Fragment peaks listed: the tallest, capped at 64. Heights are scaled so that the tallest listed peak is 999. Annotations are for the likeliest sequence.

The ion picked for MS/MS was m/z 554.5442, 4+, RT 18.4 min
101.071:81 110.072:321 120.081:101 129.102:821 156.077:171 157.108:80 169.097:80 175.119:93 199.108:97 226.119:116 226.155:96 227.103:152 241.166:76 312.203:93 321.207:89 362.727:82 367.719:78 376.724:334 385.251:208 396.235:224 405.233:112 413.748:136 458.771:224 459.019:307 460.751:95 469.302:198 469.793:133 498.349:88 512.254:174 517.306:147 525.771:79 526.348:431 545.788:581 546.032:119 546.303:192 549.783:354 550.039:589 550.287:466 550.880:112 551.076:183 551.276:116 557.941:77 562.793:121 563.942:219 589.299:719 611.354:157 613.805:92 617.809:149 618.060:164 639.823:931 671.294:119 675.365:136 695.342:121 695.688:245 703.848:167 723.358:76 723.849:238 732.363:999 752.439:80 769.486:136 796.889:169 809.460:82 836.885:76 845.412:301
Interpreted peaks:
175.119  y1
517.306  y5
545.788  y11++
589.299  y12++
639.823  y13++
703.848  y14++
732.363  y15++
796.889  y16++
845.412  y17++
563.942  y17+++
526.348  b4
312.203  b5++
752.439  b6
376.724  b6++
809.460  b7
405.233  b7++
157.108  y1-H2O
695.342  y14-NH3++
723.358  y15-H2O++
723.849  y15-NH3++
836.885  y17-NH3++
367.719  b6-H2O++
396.235  b7-H2O++
460.751  b8-NH3++
498.349  a4
550.039  prec-H2O++++
550.287  prec-NH3++++
199.108  int PE-CO
226.119  int QP
227.103  int PE
101.071  imm Q
Ranking:
- RKLQPEGQTSGSSRADGVSVR	90%
PTMs: none | Chemical formula: C89H155N33O33 | Theoretical neutral mass: 2214.1465 Da | Precursor mass error: +0.5 ppm | Intensity explained: 58% | Taxon: Homo sapiens | Precursor neutral mass: 2214.148 Da | Residues whose order the peaks leave open: R1-Q4, G11-D16, G17-V20

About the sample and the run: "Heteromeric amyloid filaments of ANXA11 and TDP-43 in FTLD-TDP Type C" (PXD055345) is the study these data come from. The sample derives from Homo sapiens. Sarkosyl-insoluble filaments were extracted from cortex of individuals with FTLD-TDP Type C and analysed by chymotryptic peptide mass spectrometry. The aim was to identify the proteins that make up the filaments, including ANXA11 together with TDP-43. Runs are STAGE-tip peptide fractions from two individuals. Recorded for this sample: material: prefrontal cortex, sarkosyl-insoluble filament extract; clinical group: FTLD-TDP type C; extract: sarkosyl-insoluble, chymotrypsin digest; fraction: 3. The peptides result from digestion with chymotrypsin. Spectra from Q Exactive Plus, fragmentation method HCD.